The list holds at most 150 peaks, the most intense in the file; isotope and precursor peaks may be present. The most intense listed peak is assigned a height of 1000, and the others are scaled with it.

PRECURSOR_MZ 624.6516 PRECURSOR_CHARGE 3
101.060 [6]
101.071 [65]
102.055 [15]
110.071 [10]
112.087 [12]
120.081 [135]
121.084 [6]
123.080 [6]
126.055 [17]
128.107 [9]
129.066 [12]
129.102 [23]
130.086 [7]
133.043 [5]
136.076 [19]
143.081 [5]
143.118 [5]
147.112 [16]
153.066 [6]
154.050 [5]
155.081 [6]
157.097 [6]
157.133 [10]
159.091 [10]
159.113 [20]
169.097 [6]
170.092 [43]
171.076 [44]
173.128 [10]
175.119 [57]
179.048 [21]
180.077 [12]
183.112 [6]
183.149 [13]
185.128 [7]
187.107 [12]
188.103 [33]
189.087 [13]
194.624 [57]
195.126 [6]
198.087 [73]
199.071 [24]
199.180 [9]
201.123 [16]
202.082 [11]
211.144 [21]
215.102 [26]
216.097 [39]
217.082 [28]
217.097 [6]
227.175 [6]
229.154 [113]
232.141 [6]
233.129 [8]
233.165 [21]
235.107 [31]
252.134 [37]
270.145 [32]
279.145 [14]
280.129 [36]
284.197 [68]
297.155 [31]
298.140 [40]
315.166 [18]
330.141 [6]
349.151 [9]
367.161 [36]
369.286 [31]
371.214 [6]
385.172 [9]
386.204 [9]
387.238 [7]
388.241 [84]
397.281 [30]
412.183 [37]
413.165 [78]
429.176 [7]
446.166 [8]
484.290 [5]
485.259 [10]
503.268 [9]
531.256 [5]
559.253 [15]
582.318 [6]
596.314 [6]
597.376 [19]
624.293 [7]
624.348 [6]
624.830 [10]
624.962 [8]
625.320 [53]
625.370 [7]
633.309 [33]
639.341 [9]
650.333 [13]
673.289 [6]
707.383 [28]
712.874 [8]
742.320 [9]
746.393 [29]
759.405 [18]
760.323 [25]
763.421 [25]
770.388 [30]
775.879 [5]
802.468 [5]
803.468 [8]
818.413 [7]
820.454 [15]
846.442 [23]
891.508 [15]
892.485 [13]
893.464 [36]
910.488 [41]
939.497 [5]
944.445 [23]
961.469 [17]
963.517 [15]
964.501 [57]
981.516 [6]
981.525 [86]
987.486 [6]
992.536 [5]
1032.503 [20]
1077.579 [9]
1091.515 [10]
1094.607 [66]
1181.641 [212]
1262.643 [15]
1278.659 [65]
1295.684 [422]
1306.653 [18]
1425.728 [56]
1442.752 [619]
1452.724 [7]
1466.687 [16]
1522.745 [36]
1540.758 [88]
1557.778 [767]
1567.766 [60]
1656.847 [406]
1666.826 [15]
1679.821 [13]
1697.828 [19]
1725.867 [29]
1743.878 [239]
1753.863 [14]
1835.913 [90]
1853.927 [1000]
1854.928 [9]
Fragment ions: y1 +R at 175.119, y3 +GR at 388.241, y3^2+ at 194.624, y4 +D at 503.268, y5 +F at 650.333, y6 +L at 763.421, y7 +F at 910.488, y8 +A at 981.525, y9 +I at 1094.607, y10 +S at 1181.641, y11 +N at 1295.684, y12 +F at 1442.752, y13 +D at 1557.778, y14 +V at 1656.847, y15 +S at 1743.878, b2 +QS at 216.097, b3 +V at 315.166, b15 at 1697.828, y3-NH3 at 371.214, y4-H2O at 485.259, y5-NH3 at 633.309, y6-NH3 at 746.393, y7-H2O at 892.485, y7-NH3 at 893.464, y8-H2O at 963.517, y8-NH3 at 964.501, y9-NH3 at 1077.579, y10-H2O^2+ at 582.318, y11-NH3 at 1278.659, y11-H2O^2+ at 639.341, y12-NH3 at 1425.728, y12-H2O^2+ at 712.874, y13-NH3 at 1540.758, y13-H2O^2+ at 770.388, y15-H2O at 1725.867, b2-H2O at 198.087, b2-NH3 at 199.071, b3-H2O at 297.155, b3-NH3 at 298.140, b4-H2O at 412.183, b4-NH3 at 413.165, b5-H2O at 559.253, b6-H2O at 673.289, b7-H2O at 760.323, b9-H2O at 944.445, b10-H2O at 1091.515, b13-H2O at 1466.687, b15-H2O at 1679.821, a1 at 101.071, a2 at 188.103, int. IA-CO at 157.133, int. SV-CO at 159.113, int. SV-H2O at 169.097, int. SI-CO at 173.128, int. SI-H2O at 183.112, int. IA at 185.128, int. SV at 187.107, int. SI at 201.123, int. NS at 202.082, int. VD at 215.102, int. FNS at 349.151, int. NSIA at 386.204, R-NH3 immonium at 112.087, F immonium at 120.081, F immonium iso1 at 121.084, y3^2+ iso1 at 195.126
Possible identities:
  QSVDFNSIAFLFDGRR | 0.99
Elemental formula: C84H126N24O25
Precursor mass error: +0.2 ppm
Bond coverage: 14 of 15
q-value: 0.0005
Observed mass: 1870.933 Da
Order taken from the database: G14-R15

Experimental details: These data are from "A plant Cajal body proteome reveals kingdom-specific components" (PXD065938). The sample material stems from Nicotiana benthamiana. Recorded for this sample: material: leaf nuclear fractions and isolated Cajal bodies; extract: fluorescence-activated sorted nuclei and particles, crosslink reversed; method: label-free, Orbitrap Exploris 480, top20 HCD; pooled peak list. Proteins were proteolysed with trypsin. Note that fragments of known charge are reported as if singly charged.